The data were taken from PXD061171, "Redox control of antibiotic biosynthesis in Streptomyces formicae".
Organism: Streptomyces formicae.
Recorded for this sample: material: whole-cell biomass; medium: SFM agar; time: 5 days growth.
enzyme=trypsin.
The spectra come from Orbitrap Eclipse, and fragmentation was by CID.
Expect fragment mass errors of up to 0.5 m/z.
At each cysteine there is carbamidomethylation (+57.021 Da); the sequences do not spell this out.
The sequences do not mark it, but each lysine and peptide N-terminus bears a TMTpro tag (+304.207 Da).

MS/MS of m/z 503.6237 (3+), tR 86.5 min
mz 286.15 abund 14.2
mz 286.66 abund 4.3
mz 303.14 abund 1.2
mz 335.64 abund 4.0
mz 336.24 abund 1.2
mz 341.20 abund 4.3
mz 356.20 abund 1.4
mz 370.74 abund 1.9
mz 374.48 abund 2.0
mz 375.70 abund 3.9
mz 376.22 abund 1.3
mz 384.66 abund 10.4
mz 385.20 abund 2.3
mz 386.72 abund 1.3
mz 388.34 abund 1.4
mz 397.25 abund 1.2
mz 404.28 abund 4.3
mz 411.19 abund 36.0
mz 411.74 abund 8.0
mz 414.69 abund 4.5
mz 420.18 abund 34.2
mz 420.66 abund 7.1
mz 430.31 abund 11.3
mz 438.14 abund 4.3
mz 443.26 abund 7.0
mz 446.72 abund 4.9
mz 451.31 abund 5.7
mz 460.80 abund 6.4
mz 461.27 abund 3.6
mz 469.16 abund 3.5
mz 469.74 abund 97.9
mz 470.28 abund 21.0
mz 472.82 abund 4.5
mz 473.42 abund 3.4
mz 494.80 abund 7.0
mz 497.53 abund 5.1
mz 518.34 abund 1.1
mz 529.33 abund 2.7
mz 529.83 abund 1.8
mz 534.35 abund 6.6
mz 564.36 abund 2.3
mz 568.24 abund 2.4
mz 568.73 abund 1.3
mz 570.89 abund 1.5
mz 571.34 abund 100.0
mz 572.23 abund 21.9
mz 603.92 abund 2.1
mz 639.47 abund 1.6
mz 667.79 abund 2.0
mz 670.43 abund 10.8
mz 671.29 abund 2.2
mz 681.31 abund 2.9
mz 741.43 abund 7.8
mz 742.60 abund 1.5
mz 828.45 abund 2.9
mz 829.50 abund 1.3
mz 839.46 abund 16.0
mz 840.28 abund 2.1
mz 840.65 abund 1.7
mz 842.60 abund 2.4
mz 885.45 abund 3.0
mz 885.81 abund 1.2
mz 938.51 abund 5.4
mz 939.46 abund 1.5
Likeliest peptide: TQFSAVPWLR, confident, 98%
Modified residues: only the fixed ones; Chemical formula: C65[13C]7H110N16[15N]2O17; Precursor error: +1.4 ppm; Intensity explained: 70%; Cleavages seen: 5 of 9; Protein: Putative hydrolase (KY5_4448, A0A291QD76); Location: 189-198; Species: Streptomyces formicae; Measured neutral mass: 1507.849 Da; Residues the ladder does not order: T1-Q2, P7-R10
Labelled peaks: 286.15 (y4^2); 335.64 (y5^2); 384.66 (b4^2); 411.19 (b5-H2O^2); 414.69 (y7^2); 420.18 (b5^2); 469.74 (b6^2); 534.35 (b2); 571.34 (y4); 572.23 (y4+i); 670.43 (y5); 671.29 (y5+i); 681.31 (b3); 741.43 (y6); 742.60 (y6+i); 828.45 (y7); 829.50 (y7+i); 839.46 (b5); 840.28 (b5+i); 938.51 (b6); 939.46 (b6+i)